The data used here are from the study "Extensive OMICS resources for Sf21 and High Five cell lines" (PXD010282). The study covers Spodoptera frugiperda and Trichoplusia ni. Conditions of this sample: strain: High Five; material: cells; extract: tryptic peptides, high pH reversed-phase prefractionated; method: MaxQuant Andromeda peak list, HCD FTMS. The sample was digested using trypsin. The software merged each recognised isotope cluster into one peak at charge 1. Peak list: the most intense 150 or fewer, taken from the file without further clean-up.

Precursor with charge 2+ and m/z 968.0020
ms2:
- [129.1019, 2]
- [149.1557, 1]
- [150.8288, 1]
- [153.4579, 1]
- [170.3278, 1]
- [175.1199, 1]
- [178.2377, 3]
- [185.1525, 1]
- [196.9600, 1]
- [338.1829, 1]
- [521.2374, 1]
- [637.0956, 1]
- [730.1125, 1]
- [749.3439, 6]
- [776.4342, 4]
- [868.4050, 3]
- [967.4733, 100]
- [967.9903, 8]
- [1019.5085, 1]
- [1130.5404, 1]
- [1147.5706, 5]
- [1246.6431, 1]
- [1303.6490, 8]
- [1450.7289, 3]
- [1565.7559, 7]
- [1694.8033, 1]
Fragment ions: y1 +R (175.1199); y2 +Y (338.1829); y6 (776.4342); y8 +NE (1019.5085); y9 +Q (1147.5706); y10 +V (1246.6431); y11 +G (1303.6490); y12 +F (1450.7289); y13 +D (1565.7559); y9-NH3 (1130.5404)
Ranked matches:
* KIQDFGVQNEPVLEYR, probability 99%
Modified residues: none
Elemental formula: C87H135N23O27
Precursor error: -0.2 ppm
Share of listed intensity explained: 21%
Backbone bonds with an ion: 9 of 15
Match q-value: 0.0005
Species: Trichoplusia ni
Neutral mass: 1933.989 Da
Order taken from the database: K1-Q3, N9-E10, P11-E14